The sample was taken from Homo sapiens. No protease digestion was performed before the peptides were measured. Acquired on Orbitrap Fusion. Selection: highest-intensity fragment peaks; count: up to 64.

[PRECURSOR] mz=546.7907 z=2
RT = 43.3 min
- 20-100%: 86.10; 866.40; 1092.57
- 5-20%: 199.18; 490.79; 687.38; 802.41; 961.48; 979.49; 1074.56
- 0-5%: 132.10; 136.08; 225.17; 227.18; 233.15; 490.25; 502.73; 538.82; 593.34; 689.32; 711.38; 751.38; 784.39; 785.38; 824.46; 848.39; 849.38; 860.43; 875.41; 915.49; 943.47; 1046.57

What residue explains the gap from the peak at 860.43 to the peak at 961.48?
The difference is 101.05, which corresponds to threonine (T), residue mass 101.05.

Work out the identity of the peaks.
132.10 -> y1, 233.15 -> y2, 751.38 -> y6, 866.40 -> y7, 979.49 -> y8, 490.25 -> y8^2, 227.18 -> b2, 860.43 -> b7, 961.48 -> b8, 687.38 -> y6-CH4SO, 802.41 -> y7-CH4SO, 848.39 -> y7-H2O, 849.38 -> y7-NH3, 915.49 -> y8-CH4SO, 943.47 -> b8-H2O, 199.18 -> a2, 1092.57 -> precursor, 86.10 -> L/I immonium

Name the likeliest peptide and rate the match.
ILDM[Oxidation]RTNTI, probability 99%

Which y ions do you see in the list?
y1, y2, y6, y7 and y8.

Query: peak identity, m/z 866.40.
That's y7 at m/z 866.40, in other words the last 7 residues (DMRTNTI), charge 1+.

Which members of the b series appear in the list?
b2, b7 and b8.